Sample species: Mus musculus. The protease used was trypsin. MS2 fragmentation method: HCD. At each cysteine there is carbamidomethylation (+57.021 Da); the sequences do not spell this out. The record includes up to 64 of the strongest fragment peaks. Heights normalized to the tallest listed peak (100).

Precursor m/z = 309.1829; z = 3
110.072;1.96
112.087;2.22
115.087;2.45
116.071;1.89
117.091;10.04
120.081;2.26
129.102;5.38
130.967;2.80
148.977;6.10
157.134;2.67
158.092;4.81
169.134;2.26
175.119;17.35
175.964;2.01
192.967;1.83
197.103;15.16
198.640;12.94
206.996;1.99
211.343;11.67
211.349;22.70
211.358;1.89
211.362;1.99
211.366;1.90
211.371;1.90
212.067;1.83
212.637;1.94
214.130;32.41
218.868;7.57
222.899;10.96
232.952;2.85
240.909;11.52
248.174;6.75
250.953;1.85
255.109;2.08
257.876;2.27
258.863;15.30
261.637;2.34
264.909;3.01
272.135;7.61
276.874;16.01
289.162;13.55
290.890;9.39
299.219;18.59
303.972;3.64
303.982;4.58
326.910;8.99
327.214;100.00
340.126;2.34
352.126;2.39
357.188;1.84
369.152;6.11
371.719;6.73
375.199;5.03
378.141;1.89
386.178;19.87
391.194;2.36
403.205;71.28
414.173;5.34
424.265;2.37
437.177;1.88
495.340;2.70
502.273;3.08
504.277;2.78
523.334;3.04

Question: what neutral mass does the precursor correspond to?
Result 924.527 Da; calc: (m/z − 1.00728) × 3.

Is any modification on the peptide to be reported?
Negative.

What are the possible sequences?
GRIPVNNR
Est. probability: 0.99

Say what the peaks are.
  175.119 y1+ +R
  289.162 y2+ +N
  403.205 y3+ +N
  502.273 y4+ +V
  214.130 b2+ +GR
  327.214 b3+ +I
  424.265 b4+ +P
  212.637 b4++
  523.334 b5+ +V
  158.092 y1-NH3+
  272.135 y2-NH3+
  386.178 y3-NH3+
  197.103 b2-NH3+
  299.219 a3+
  495.340 a5+
  112.087 imm. R-NH3

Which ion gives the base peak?
Peak m/z 327.214 -> b3+: the first 3 residues (GRI), charge 1+.

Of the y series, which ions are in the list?
y1, y2, y3 and y4.